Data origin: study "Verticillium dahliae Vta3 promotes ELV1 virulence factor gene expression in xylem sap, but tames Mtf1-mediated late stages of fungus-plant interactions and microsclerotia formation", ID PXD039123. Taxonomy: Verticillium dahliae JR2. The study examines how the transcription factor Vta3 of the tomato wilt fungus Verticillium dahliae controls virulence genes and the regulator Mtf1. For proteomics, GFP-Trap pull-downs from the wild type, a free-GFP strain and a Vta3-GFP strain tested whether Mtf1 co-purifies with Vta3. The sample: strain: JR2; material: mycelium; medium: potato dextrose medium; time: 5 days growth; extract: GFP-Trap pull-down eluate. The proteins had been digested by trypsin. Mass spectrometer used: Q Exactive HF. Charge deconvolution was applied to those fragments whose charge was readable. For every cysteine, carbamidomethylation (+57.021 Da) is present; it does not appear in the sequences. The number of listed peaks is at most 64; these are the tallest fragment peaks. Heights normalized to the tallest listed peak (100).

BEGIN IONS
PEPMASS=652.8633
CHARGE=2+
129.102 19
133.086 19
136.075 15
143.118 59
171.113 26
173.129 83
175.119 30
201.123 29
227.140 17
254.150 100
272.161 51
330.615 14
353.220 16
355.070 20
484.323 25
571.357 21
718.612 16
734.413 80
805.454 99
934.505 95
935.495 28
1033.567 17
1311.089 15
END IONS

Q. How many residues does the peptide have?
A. Residues: 12.

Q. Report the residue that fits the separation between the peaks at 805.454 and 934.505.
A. The two peaks differ by 129.051; this matches glutamate (E), residue mass 129.043.

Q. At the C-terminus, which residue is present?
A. Residue: arginine (R).

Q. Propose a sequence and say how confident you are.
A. GITVEAYSPLVR
Confidence in the match: 0.99
Also possible: nothing close

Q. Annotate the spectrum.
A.
* 254.150 = b(3)-H2O
* 805.454 = y(7)
* 934.505 = y(8)
* 173.129 = internal TV-CO
* 734.413 = y(6)
* 143.118 = a(2)
* 272.161 = b(3)
* 175.119 = y(1)
* 201.123 = internal TV
* 171.113 = b(2)
* 484.323 = y(4)
* 571.357 = y(5)
* 1033.567 = y(9)
* 353.220 = b(4)-H2O
* 136.075 = Imm-Y